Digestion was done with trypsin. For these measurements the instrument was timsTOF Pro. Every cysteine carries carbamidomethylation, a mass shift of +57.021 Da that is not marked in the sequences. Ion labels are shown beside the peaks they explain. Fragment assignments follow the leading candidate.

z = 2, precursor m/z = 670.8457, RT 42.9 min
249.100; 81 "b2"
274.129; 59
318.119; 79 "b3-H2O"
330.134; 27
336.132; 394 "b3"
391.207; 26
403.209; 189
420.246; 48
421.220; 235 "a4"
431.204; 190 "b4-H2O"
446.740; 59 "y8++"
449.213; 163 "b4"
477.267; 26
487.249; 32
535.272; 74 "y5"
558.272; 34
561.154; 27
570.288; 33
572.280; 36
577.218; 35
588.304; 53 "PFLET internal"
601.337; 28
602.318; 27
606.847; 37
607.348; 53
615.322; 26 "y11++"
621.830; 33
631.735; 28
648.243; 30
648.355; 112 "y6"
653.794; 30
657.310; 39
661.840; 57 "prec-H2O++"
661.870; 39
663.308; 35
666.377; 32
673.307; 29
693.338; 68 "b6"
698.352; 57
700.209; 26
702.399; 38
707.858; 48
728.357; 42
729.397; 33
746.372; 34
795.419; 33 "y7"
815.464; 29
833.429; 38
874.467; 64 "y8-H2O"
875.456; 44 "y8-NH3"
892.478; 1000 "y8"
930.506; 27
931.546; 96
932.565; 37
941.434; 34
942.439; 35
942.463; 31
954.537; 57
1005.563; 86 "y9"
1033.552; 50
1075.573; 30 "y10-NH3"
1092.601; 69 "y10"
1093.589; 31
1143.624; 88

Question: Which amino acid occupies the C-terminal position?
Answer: Lysine (K).

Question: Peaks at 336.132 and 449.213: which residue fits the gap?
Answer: Subtraction gives 113.081, which matches the residue mass of leucine or isoleucine (L/I) (113.084).

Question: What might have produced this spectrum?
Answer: [Glu->pyro-Glu]-EHSIPFLETSAK, strong

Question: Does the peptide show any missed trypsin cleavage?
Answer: No.

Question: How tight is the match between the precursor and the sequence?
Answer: The mass error is -0.3 ppm, as the calculated m/z is 670.8459.

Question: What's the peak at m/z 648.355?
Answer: m/z 648.355 is labelled y6, which refers to the last 6 residues (LETSAK), charge 1+.

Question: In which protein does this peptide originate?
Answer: Ras-related protein Rab-13 (IZO911_LOCUS17767, A0A813YG81, Adineta steineri), residues 204 to 215; the same sequence is also encoded elsewhere (other genes: 4).